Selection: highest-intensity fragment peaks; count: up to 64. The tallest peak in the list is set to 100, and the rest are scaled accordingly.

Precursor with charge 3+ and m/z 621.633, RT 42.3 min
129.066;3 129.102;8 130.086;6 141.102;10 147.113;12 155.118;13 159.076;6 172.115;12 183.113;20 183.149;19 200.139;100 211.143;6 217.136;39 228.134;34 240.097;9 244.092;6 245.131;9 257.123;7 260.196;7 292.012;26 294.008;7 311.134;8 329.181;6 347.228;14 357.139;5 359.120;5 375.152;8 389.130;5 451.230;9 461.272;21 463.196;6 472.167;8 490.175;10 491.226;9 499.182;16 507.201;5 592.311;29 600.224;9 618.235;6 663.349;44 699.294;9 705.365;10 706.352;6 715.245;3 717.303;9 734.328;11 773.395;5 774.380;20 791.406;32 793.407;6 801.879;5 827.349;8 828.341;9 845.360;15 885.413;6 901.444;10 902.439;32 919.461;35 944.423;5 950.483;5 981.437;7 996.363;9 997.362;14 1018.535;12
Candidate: NITGTDDQVQQAMNSLK, 0.99
Mods: none; Molecular formula: C75H127N23O30S; Bond coverage: 12 of 16; Organism: Homo sapiens; Neutral mass: 1861.877 Da; Order not shown by the fragments: N1-I2, G4-D7
Ions assigned:
129.102  y1-18
130.086  y1-17
147.113  y1
159.076  TG internal
200.139  a2
228.134  b2
244.092  DQ internal
257.123  QQ internal
260.196  y2
329.181  b3
347.228  y3
359.120  DDQ internal
375.152  TGTD internal
389.130  GTDD internal
451.230  y8-18^2+
461.272  y4
592.311  y5
663.349  y6
699.294  b7-18
717.303  b7
773.395  y7-18
774.380  y7-17
791.406  y7
827.349  b8-18
828.341  b8-17
845.360  b8
902.439  y8-17
919.461  y8
944.423  b9
1018.535  y9

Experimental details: Material from Homo sapiens was analysed. The digesting enzyme was trypsin. The technique used to fragment the peptides was HCD.